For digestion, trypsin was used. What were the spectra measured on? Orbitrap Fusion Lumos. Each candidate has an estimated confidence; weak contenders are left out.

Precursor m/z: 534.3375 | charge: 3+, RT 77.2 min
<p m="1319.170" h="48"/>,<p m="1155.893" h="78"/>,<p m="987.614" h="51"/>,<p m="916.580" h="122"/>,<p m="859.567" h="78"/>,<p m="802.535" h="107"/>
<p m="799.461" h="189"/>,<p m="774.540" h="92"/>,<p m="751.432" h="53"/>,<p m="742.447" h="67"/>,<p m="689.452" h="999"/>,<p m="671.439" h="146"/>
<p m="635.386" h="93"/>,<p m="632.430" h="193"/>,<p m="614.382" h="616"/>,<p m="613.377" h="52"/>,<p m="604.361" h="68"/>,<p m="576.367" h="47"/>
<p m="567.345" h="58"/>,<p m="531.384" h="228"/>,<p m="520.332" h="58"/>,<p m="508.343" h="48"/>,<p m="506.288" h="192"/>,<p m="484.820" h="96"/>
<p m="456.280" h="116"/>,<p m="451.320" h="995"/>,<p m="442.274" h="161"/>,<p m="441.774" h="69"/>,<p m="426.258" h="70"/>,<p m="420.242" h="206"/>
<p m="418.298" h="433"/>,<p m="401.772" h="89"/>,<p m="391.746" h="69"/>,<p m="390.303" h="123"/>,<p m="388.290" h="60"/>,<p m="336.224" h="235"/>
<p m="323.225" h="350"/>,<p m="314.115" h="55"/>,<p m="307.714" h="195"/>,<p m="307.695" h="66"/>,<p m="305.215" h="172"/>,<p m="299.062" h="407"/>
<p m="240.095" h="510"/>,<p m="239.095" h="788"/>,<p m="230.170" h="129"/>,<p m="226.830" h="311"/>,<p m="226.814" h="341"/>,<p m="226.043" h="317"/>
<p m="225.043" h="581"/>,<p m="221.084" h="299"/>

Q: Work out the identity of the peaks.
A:
* 451.320 = y1 +K[+304.2071]
* 614.382 = y2 +Y
* 307.695 = y2++
* 742.447 = y4 +GA
* 799.461 = y5 +G
* 418.298 = b1 +[+304.2071]-I
* 531.384 = b2 +L
* 632.430 = b3 +T
* 689.452 = b4 +G
* 802.535 = b5 +L
* 916.580 = b7 +GG
* 987.614 = b8 +A
* 671.439 = b4-H2O
* 390.303 = a1
* 774.540 = a5
* 305.215 = cleaved tag

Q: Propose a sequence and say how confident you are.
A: [+304.2071]-ILTGLGGAYK[+304.2071] (near certain, 99%)

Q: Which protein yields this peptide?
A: Thiol-disulfide oxidoreductase (yuxK, Q6ML07), residues 80 to 89.